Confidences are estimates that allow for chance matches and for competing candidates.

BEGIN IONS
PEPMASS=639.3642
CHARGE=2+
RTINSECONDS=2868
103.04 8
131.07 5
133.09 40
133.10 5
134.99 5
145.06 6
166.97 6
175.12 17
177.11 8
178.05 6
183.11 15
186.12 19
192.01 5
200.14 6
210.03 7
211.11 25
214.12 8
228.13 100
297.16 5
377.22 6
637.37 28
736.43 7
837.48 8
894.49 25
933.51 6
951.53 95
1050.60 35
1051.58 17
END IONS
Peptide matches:
  LNVGGTVFLTTR (confidence 99%)
Calculated monoisotopic mass: 1276.7139 Da; Error: -0.1 ppm; Intensity explained: 69%; Bond coverage: 7 of 11; From protein: Potassium channel tetramerisation domain containing 17 (Kctd17, E0CYQ0); Protein positions: 28-39; Species: Mus musculus; Measured neutral mass: 1276.714 Da; Residues the ladder does not order: L1-N2, F8-L9
Annotated peaks:
- 175.12: y1
- 186.12: int. NV-CO
- 200.14: a2
- 211.11: b2-NH3
- 214.12: int. NV
- 228.13: b2
- 377.22: y3
- 637.37: y5
- 736.43: y6
- 837.48: y7
- 933.51: y9-H2O
- 951.53: y9
- 1050.60: y10

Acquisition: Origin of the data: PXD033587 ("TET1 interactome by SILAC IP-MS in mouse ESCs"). The sample originates from Mus musculus. Sample conditions: material: embryonic stem cells; silac mix: Tet1 FLAG IP (light) vs empty vector IP (heavy). Protease used: trypsin. Note that the data were acquired on LTQ Orbitrap Velos with HCD fragmentation.